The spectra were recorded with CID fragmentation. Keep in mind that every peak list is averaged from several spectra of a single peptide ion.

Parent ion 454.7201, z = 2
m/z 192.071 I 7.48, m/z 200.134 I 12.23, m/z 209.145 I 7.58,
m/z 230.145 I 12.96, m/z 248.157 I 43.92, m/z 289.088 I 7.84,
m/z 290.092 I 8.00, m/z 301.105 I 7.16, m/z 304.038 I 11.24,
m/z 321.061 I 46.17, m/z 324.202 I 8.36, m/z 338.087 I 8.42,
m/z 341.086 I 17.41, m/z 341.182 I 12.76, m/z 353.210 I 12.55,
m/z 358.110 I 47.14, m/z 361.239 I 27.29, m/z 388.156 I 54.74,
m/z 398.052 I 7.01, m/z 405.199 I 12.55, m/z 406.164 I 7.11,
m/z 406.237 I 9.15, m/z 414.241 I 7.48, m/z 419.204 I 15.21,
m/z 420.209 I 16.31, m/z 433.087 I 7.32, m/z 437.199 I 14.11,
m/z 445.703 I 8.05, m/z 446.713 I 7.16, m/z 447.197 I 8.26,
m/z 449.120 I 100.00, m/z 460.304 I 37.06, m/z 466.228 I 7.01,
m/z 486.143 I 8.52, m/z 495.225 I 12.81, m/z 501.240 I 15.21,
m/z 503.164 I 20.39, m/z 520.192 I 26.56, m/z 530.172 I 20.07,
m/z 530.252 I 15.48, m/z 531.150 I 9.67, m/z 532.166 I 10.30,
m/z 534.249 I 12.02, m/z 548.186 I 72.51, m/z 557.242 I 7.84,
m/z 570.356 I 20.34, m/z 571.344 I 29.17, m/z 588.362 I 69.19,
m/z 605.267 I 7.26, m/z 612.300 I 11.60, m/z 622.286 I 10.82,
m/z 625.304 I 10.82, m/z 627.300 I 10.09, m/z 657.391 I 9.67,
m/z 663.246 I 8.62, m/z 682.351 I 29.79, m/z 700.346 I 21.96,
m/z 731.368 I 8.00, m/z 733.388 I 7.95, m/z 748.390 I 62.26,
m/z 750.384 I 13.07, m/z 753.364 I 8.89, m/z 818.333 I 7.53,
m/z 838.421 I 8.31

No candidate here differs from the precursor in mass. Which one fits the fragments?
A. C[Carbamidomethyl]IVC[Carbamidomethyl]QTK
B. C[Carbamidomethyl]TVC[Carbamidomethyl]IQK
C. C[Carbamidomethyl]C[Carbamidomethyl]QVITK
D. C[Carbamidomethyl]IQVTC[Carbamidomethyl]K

Choice C (C[Carbamidomethyl]C[Carbamidomethyl]QVITK). The number of matched b and y ions is 2 for A, 1 for B, 8 for C and 2 for D.

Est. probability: 0.99
Fragment matches:
449.120	b3
548.186	b4
588.362	y5
748.390	y6
388.156	internal-C[Carbamidomethyl]QV
321.061	b2
248.157	y2
460.304	y4
361.239	y3
520.192	a4
570.356	y5-H2O
530.172	b4-H2O
501.240	internal-C[Carbamidomethyl]QVI
230.145	y2-H2O
445.703	precursor-H2O^2
731.368	y6-NH3
289.088	internal-C[Carbamidomethyl]Q